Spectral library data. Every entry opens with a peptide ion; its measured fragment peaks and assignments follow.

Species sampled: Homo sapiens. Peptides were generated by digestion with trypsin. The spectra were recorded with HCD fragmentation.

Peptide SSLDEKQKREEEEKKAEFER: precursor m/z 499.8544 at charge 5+
(129.066 23%)
(129.102 68%)
(147.076 49%) a2
(173.128 62%)
(175.071 29%) b2
(175.119 23%) y1
(201.123 16%)
(240.134 15%)
(390.206 22%) y6++
(451.229 26%) y3
(454.253 22%) y7++
(484.515 21%)
(484.766 17%)
(519.518 29%)
(519.768 36%)
(524.020 23%)
(524.271 29%)
(548.522 13%)
(548.774 13%)
(552.777 55%)
(553.028 62%)
(557.627 13%)
(576.796 12%)
(580.272 28%) y4
(581.048 74%)
(581.300 100%)
(598.552 12%)
(602.806 59%)
(603.057 64%)
(605.553 15%)
(612.645 15%) y14+++
(651.309 97%) y5
(655.344 25%) y15+++
(692.687 11%)
(698.358 34%) y16+++
(715.349 13%)
(731.028 20%)
(736.700 88%) y17+++
(772.398 12%)
(779.402 31%) y6
How sure: 99%